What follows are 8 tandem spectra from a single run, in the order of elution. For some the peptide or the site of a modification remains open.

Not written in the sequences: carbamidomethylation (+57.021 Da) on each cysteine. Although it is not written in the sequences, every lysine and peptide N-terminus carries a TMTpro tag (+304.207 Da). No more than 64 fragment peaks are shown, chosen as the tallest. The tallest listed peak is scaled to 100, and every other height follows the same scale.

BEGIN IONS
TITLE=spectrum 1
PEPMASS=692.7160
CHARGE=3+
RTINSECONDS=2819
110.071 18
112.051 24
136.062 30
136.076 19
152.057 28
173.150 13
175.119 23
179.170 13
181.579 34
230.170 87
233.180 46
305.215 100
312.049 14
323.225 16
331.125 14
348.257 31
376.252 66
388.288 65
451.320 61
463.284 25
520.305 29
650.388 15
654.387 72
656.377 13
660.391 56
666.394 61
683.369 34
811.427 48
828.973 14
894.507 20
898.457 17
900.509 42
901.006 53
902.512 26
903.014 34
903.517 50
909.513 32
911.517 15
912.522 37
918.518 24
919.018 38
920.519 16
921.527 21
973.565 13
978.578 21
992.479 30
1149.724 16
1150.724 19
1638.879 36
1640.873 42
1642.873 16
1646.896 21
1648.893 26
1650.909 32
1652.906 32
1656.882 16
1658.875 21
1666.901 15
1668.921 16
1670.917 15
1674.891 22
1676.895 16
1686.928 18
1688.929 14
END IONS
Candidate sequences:
  ASGYQSS(ph)QKK	95%
Monoisotopic mass: 2075.1234 Da; Measured neutral mass: 2075.126 Da
Ions assigned: 136.08: imm(Y); 305.22: tag ion; 348.26: a1+; 376.25: b1+; 451.32: y1+; 463.28: b2+; 520.31: b3+; 683.37: b4+; 811.43: b5+; 898.46: b6+

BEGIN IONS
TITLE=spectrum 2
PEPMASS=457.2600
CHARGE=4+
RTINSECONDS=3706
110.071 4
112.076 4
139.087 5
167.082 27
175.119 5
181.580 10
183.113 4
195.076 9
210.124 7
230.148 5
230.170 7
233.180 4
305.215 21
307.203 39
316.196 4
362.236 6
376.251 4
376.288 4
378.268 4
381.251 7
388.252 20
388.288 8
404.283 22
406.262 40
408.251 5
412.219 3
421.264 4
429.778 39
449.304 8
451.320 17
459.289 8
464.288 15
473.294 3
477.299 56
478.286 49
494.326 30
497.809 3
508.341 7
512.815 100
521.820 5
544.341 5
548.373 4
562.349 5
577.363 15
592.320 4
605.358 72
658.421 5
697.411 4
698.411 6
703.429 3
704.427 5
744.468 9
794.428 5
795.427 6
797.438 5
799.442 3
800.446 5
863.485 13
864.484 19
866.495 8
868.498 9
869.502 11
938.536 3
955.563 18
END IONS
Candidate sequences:
  TAQVPS(ph)PPRGK	99%
Monoisotopic mass: 1825.0108 Da; Measured neutral mass: 1825.011 Da
Ions assigned: 305.22: tag ion; 378.27: a1+; 381.25: y4++; 406.26: b1+; 421.26: y5-NH3++; 429.78: y5++; 449.30: a2+; 451.32: y1+; 459.29: b2-H2O+; 464.29: y6-H3PO4++; 477.30: b2+; 508.34: y2+; 512.82: y7-H3PO4++; 562.35: y8-H3PO4++; 577.36: a3+; 605.36: b3+; 704.43: b4+; 744.47: y4-NH3+

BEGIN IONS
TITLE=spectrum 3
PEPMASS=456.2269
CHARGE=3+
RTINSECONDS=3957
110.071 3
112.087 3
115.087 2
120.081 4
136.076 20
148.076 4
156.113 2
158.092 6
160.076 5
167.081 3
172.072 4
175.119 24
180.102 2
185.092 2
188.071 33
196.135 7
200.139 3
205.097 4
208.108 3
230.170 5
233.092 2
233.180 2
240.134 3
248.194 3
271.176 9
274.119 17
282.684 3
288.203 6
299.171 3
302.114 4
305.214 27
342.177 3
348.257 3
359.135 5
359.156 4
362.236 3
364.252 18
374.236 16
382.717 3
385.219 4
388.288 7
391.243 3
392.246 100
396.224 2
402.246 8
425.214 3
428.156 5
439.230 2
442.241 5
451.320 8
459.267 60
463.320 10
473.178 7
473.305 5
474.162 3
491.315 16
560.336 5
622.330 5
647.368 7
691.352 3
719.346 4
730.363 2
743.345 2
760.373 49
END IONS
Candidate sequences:
  SVS(ph)SYGNIR	65%
  SVSS(ph)YGNIR	30%
These differ only in where the modification sits.
Measured neutral mass: 1365.659 Da
Ions assigned, taking the likeliest candidate: 112.09: imm(R-NH3); 136.08: imm(Y); 158.09: y1-NH3+; 172.07: int. GN; 175.12: y1+; 271.18: y2-NH3+; 288.20: y2+; 305.21: tag ion; 364.25: a1+; 385.22: y3-NH3+; 392.25: b1+; 402.25: y3+; 439.23: y8-H3PO4++; 442.24: y4-NH3+; 459.27: y4+; 463.32: a2+; 473.31: b2-H2O+; 491.32: b2+; 560.34: b3-H3PO4+; 622.33: y5+; 647.37: b4-H3PO4+; 691.35: y6-H2O+

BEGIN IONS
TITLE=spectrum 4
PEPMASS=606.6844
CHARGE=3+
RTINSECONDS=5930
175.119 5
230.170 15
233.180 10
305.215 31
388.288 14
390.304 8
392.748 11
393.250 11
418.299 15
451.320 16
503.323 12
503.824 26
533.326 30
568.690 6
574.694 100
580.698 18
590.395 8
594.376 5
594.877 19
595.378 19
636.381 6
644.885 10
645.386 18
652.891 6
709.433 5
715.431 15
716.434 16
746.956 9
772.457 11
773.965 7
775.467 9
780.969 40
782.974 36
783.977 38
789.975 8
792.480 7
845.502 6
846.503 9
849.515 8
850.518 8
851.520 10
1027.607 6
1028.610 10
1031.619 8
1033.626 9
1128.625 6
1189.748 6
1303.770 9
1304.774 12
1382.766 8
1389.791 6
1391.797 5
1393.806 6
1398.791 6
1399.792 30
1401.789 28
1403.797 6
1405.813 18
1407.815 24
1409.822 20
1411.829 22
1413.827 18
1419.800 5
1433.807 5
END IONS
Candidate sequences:
  IDIS(ph)PSTLRK	90%
Monoisotopic mass: 1817.0309 Da; Measured neutral mass: 1817.031 Da
Ions assigned: 305.22: tag ion; 390.30: a1+; 418.30: b1+; 451.32: y1+; 503.32: y6++; 533.33: b2+; 590.40: y2-NH3+; 594.38: y8-H3PO4++; 715.43: b4-H3PO4+

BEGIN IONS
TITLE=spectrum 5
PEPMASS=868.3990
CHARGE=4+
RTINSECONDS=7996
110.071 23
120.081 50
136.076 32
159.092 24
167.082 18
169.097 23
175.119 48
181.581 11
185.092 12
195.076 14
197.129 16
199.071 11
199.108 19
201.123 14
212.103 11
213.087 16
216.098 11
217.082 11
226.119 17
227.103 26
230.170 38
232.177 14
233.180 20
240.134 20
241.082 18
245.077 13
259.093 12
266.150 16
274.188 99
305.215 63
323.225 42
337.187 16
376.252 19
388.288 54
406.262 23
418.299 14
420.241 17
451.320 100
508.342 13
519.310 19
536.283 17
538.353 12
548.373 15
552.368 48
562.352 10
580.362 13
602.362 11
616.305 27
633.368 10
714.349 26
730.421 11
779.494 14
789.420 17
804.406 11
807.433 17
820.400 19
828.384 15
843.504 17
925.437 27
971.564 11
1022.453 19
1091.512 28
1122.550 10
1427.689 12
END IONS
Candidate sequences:
  AWASSWESEAAPEPAAPPAAPS(ph)PPDSPAEGR	90%
Monoisotopic mass: 3469.5788 Da; Measured neutral mass: 3469.567 Da
Ions assigned: 159.09: imm(W); 175.12: y1+; 240.13: int. AAP; 266.15: int. APP; 305.22: tag ion; 337.19: int. PAAP; 376.25: b1+; 616.31: y6+; 633.37: b3+; 714.35: y15-H3PO4++; 789.42: b5-H2O+; 807.43: b5+; 828.38: y8+; 925.44: y9+; 1022.45: y21-H2O++; 1091.51: y11-H3PO4+; 1122.55: b7+; 1427.69: y15-H3PO4+

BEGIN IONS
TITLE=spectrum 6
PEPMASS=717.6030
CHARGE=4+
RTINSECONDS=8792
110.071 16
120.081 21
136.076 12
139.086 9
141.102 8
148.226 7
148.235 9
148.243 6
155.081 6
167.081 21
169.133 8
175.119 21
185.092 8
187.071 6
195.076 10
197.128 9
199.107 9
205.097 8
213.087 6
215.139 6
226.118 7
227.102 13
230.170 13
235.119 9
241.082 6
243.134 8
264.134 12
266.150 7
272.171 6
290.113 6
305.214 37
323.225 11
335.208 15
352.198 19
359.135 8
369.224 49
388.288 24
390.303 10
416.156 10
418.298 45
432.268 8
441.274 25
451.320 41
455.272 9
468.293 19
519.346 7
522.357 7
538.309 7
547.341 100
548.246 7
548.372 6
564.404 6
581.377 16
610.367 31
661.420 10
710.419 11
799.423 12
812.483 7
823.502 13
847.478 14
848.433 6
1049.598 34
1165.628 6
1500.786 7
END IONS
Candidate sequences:
  LEPVS(ph)PPS(ph)PPHTDPELELVPPR	85%
  LEPVS(ph)PPSPPHT(ph)DPELELVPPR	15%
These differ only in where the modification sits.
Monoisotopic mass: 2866.3880 Da; Measured neutral mass: 2866.383 Da
Ions assigned, taking the likeliest candidate: 110.07: imm(H); 169.13: int. PV-CO; 175.12: y1+; 185.09: int. DP-CO; 197.13: int. PV; 199.11: int. EP-CO; 213.09: int. DP; 215.14: int. EL-CO; 227.10: int. EP; 235.12: int. PH; 243.13: int. EL; 272.17: y2+; 305.21: tag ion; 352.20: y3-NH3+; 369.22: y3+; 390.30: a1+; 418.30: b1+; 468.29: y4+; 519.35: a2+; 547.34: b2+; 548.25: int. PPHTD; 581.38: y5+; 710.42: y6+; 812.48: b5-H3PO4+; 823.50: y7+; 1049.60: y9+

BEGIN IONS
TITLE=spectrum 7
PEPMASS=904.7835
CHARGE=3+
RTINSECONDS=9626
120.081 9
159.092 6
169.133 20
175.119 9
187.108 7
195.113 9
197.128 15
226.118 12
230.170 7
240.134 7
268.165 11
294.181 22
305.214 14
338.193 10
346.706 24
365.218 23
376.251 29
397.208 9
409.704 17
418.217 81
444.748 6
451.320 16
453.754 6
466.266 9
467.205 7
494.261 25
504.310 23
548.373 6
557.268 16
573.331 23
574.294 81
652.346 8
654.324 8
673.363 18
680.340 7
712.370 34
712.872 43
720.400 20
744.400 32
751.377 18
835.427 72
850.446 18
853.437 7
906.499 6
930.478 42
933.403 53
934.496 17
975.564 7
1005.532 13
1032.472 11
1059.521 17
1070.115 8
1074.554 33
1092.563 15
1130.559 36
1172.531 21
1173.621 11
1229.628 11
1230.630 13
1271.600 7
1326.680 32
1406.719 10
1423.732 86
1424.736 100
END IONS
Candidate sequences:
  AQS(ph)FDVASVPPVAEWAVPQSSR	99%
Monoisotopic mass: 2711.3281 Da; Measured neutral mass: 2711.329 Da
Ions assigned: 120.08: imm(F); 159.09: imm(W); 169.13: int. VP-CO; 175.12: y1+; 187.11: int. SV; 195.11: int. PP; 197.13: int. VP; 226.12: int. PQ; 268.17: int. PVA; 294.18: int. VPP; 305.21: tag ion; 365.22: int. PPVA; 376.25: b1+; 397.21: int. PVAE; 494.26: int. PPVAE; 504.31: b2+; 557.27: y5-NH3+; 573.33: b3-H3PO4+; 574.29: y5+; 654.32: int. PVAEWA; 673.36: y6+; 680.34: int. PPVAEW; 712.37: y13++; 712.87: y13++ isotope; 720.40: b4-H3PO4+; 744.40: y7+; 835.43: b5-H3PO4+; 930.48: y8+; 933.40: b5+; 934.50: b6-H3PO4+; 1005.53: b7-H3PO4+; 1032.47: b6+; 1059.52: y9+; 1092.56: b8-H3PO4+; 1130.56: y10+; 1172.53: b8-H2O+; 1229.63: y11+; 1230.63: y11+ isotope; 1271.60: b9-H2O+; 1326.68: y12+; 1406.72: y13-NH3+; 1423.73: y13+; 1424.74: y13+ isotope

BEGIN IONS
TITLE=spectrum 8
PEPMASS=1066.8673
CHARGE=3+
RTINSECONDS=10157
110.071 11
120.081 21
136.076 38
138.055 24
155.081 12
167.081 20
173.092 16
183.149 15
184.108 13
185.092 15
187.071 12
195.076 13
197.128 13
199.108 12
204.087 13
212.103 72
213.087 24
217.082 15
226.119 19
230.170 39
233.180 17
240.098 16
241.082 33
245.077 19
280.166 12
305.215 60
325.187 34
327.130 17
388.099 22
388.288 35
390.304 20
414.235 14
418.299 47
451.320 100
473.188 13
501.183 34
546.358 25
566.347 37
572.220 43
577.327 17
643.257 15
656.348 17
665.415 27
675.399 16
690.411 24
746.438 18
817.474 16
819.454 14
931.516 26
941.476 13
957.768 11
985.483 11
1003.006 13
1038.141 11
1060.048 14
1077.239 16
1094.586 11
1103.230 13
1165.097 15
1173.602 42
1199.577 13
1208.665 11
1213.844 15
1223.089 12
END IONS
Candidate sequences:
  LQEAANYIES(ph)PDRETILDPNLQATL	65%
  LQEAANYIESPDRETILDPNLQAT(ph)L	15%
  LQEAANYIESPDRET(ph)ILDPNLQATL	10%
  something unlisted	10%
These differ only in where the modification sits.
Measured neutral mass: 3197.580 Da
Ions assigned, taking the likeliest candidate: 136.08: imm(Y); 305.22: tag ion; 390.30: a1+; 414.24: y4-H2O+; 418.30: b1+; 546.36: b2+; 675.40: b3+; 746.44: b4+; 817.47: b5+; 931.52: b6+; 1094.59: b7+

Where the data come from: Sample source (organism): Homo sapiens. Organoids were sonicated and digested with trypsin on S-Traps, then labelled in five TMTpro 16-plexes with a pooled reference channel. Peptides were split for high-pH reverse-phase fractionation (8 fractions) and Fe-NTA phosphopeptide enrichment (5 fractions), then analysed on an Orbitrap Fusion Lumos. Experimental condition: material: cortical organoids. The peptides result from digestion with trypsin. Acquired on Orbitrap Fusion Lumos with HCD.